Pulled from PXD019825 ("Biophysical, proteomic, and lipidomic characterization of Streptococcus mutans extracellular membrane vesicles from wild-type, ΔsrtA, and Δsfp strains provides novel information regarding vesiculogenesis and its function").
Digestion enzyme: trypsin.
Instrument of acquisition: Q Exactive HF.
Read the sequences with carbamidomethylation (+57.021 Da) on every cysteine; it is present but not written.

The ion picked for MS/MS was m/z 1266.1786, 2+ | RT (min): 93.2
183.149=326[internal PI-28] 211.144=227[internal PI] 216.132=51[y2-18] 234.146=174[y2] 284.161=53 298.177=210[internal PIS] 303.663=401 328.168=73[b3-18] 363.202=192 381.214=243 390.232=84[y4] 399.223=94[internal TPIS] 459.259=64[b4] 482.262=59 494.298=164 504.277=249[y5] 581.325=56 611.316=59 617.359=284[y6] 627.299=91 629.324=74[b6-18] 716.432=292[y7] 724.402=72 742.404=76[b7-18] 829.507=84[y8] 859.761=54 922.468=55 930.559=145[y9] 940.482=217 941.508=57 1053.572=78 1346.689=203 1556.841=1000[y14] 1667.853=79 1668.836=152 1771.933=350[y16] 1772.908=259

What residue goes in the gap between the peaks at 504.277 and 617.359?
Observed difference: 113.082. Matching residue: leucine or isoleucine (L/I). Residue mass: 113.084.

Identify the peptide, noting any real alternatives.
FTPISTISQPICQQTIVINGVSK (prob. 0.99)

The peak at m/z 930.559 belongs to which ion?
The peak at m/z 930.559 is assigned to y9, which represents the last 9 residues (TIVINGVSK), charge 1+.